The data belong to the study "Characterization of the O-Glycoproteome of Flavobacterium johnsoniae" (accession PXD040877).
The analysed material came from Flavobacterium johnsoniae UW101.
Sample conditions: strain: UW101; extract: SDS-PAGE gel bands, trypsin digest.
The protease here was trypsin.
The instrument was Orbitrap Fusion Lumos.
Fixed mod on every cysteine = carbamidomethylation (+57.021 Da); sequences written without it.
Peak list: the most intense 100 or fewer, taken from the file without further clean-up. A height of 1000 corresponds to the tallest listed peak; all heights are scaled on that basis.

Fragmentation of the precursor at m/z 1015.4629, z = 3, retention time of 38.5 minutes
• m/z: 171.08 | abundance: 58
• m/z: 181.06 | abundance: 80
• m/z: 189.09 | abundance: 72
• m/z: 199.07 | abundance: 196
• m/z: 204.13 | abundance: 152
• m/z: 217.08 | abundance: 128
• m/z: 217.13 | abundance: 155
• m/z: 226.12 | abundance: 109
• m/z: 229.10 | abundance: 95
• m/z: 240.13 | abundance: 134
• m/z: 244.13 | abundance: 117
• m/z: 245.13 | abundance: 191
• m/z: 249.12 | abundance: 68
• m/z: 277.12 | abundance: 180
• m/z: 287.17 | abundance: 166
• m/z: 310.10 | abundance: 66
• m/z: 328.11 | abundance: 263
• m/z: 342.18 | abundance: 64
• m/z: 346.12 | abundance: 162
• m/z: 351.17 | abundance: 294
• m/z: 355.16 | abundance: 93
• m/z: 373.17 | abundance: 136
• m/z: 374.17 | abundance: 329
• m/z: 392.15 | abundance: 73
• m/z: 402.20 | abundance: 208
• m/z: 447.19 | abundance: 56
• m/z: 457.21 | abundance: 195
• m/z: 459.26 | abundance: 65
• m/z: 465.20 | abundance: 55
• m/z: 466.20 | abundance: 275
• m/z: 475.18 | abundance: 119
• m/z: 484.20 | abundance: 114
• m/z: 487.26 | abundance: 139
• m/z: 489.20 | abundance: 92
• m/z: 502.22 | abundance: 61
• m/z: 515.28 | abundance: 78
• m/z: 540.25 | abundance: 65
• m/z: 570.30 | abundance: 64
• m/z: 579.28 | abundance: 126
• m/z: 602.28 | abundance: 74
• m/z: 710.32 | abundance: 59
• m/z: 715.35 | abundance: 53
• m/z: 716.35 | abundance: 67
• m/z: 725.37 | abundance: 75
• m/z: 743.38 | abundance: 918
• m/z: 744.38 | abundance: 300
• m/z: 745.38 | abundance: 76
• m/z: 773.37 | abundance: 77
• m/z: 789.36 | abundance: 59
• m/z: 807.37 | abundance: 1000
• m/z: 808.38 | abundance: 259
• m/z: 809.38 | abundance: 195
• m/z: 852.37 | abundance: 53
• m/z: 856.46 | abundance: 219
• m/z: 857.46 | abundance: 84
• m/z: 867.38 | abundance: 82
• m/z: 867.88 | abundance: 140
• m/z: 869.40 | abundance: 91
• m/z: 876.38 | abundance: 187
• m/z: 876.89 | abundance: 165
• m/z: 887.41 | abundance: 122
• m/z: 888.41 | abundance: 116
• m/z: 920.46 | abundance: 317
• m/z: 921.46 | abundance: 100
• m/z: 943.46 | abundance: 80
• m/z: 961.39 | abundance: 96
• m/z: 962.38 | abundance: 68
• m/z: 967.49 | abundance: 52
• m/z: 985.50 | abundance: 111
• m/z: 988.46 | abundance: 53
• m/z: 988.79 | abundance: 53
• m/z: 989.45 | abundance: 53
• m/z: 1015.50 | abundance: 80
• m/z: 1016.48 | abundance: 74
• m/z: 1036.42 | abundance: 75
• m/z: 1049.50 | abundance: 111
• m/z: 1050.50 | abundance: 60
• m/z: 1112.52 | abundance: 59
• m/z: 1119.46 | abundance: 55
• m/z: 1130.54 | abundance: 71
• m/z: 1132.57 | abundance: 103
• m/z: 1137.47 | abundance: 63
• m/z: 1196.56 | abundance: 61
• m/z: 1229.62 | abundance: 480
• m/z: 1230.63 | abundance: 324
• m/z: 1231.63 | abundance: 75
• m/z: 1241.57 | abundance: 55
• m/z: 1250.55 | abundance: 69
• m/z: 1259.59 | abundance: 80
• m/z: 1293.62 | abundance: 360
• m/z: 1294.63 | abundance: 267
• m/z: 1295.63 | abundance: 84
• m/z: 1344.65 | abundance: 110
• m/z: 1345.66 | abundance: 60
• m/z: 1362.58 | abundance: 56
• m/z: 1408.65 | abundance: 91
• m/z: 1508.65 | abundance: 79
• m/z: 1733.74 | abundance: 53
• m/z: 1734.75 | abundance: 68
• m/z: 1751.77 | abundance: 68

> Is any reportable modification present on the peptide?
Yes, this peptide has oxidation on M24.

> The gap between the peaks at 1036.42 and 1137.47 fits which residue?
Here the gap is 101.05, a match for threonine (T) with its residue mass of 101.05.

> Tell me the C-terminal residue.
Lysine, written K.

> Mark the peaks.
y(2) at 204.13; y(3) at 351.17; y(4) at 466.20; y(5) at 579.28; y(6) at 710.32; y(7) at 807.37; y(8) at 920.46; y(9) at 1049.50; y(10) at 1196.56; y(11) at 1293.62; y(12) at 1408.65; b(2) at 217.08; b(3) at 346.12; b(9) at 1036.42; b(10) at 1137.47; b(11) at 1250.55; b(13) at 1508.65; b(15) at 1751.77; b(15)++ at 876.38; y(3)-CH4SO at 287.17; y(4)-CH4SO at 402.20; y(5)-CH4SO at 515.28; y(7)-CH4SO at 743.38; y(7)-H2O at 789.36; y(8)-CH4SO at 856.46; y(9)-CH4SO at 985.50; y(10)-CH4SO at 1132.57; y(11)-CH4SO at 1229.62; y(12)-CH4SO at 1344.65; b(2)-H2O at 199.07; b(3)-H2O at 328.11; b(4)-H2O at 475.18; b(8)-H2O at 961.39; b(8)-NH3 at 962.38; b(10)-H2O at 1119.46; b(12)-NH3 at 1362.58; b(15)-H2O at 1733.74; b(15)-NH3 at 1734.75; b(15)-H2O++ at 867.38; a(2) at 189.09; int. PF-CO at 217.13; int. PM at 229.10; int. DK at 244.13; int. PF at 245.13; int. EF-CO at 249.12; int. EF at 277.12; int. LPM at 342.18; int. EDK-H2O at 355.16; int. EDK at 373.17; int. PFE at 374.17; int. FED at 392.15; int. PMID at 457.21; int. PFEL at 487.26; int. DPFE at 489.20; int. EEKD at 502.22; int. PFELPM at 715.35; y(7)-CH4SO 13C at 744.38; y(7)-CH4SO 13C2 at 745.38; y(7) 13C at 808.38; y(7) 13C2 at 809.38; y(8)-CH4SO 13C at 857.46; b(15)-H2O++ 13C at 867.88; b(15)++ 13C at 876.89; y(8) 13C at 921.46; y(9) 13C at 1050.50; y(11)-CH4SO 13C at 1230.63; y(11)-CH4SO 13C2 at 1231.63; y(11) 13C at 1294.63; y(11) 13C2 at 1295.63; y(12)-CH4SO 13C at 1345.66

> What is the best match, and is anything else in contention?
ESEFEDKNGTLEEKDPFELPMIDM(+15.99)GK (99%)

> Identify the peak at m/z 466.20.
The peak at m/z 466.20 belongs to y(4), i.e. the last 4 residues (DMGK), charge 1+.